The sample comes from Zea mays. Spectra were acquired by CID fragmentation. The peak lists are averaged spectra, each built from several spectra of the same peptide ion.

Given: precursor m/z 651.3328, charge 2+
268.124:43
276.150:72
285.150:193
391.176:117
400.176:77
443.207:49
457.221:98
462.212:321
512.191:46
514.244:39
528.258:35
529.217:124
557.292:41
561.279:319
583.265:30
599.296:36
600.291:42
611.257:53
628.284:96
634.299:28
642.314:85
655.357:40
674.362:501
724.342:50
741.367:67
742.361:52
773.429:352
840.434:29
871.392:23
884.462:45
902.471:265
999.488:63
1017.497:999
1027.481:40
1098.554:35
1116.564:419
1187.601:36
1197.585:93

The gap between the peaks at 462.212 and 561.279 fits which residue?
Observed 99.067, residue mass 99.068, matched to valine (V).

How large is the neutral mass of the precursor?
From (m/z − 1.00728) × 2 we get 1300.651 Da.

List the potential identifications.
NAVDEVLVADEK
Confidence: firm, 99%

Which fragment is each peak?
y2 at 276.150 | y3 at 391.176 | y4 at 462.212 | y5 at 561.279 | y6 at 674.362 | y7 at 773.429 | y8 at 902.471 | y9 at 1017.497 | y10 at 1116.564 | y11 at 1187.601 | b3 at 285.150 | b4 at 400.176 | b5 at 529.217 | b6 at 628.284 | b7 at 741.367 | b8 at 840.434 | y8-H2O at 884.462 | y9-H2O at 999.488 | y10-H2O at 1098.554 | b3-NH3 at 268.124 | b5-NH3 at 512.191 | b6-NH3 at 611.257 | b7-NH3 at 724.342 | a6 at 600.291 | parent-H2O^2+ at 642.314 | internal-VDEV at 443.207 | internal-DEVL at 457.221 | b7 isotope at 742.361